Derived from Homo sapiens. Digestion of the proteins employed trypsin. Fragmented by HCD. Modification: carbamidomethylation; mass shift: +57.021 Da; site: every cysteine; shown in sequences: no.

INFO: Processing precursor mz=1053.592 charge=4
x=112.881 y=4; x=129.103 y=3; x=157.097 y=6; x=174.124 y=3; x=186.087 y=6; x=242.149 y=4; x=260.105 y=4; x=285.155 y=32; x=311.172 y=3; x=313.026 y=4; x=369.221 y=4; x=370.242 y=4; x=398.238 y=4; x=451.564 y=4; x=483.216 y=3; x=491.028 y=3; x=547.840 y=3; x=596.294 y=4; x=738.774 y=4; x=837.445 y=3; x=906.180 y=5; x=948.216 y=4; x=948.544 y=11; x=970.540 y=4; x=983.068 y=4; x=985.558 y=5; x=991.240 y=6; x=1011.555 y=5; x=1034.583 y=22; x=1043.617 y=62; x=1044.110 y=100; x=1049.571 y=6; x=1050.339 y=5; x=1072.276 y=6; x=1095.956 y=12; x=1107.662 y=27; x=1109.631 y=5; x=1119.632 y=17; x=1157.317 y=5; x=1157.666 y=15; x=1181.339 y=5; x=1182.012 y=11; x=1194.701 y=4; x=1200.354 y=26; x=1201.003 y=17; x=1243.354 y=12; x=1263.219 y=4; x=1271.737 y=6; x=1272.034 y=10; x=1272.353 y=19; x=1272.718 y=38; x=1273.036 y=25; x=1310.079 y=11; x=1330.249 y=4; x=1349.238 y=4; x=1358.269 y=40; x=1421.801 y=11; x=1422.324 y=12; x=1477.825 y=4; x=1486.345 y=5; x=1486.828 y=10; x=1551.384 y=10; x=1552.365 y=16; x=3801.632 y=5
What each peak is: 1044.110: y19++ isotope, 1043.617: y19++, 285.155: b3, 1107.662: y20++, 1034.583: y28+++, 1119.632: y31+++, 1095.956: y30+++, 948.544: y26+++ isotope, 1421.801: y26++, 1272.034: y36+++, 1551.384: y28++, 1072.276: y29+++, 1271.737: y23++, 157.097: b2, 1157.317: y32+++, 242.149: internal GAI, 738.774: y20+++, 1330.249: b26-NH3++, 398.238: b4, 1349.238: y25-NH3++, 370.242: a4, 948.216: y26+++, 369.221: y3, 1263.219: y23-NH3++, 596.294: b6-H2O, 837.445: b9-H2O, 129.103: a2
Sequences that fit:
1. VGQLSEGAIAAIMQKGDTNIKPILQVINIRPITTGNSPPR (confidence 90%)
Matched intensity: 52% | Cleavages seen: 13 of 39 | Species: Homo sapiens | Observed mass: 4210.339 Da | Order not fixed by the main ion series: V1-G2, S5-A8, M13-Q14, K15-D17, T18-I20, P22-S37, P38-R40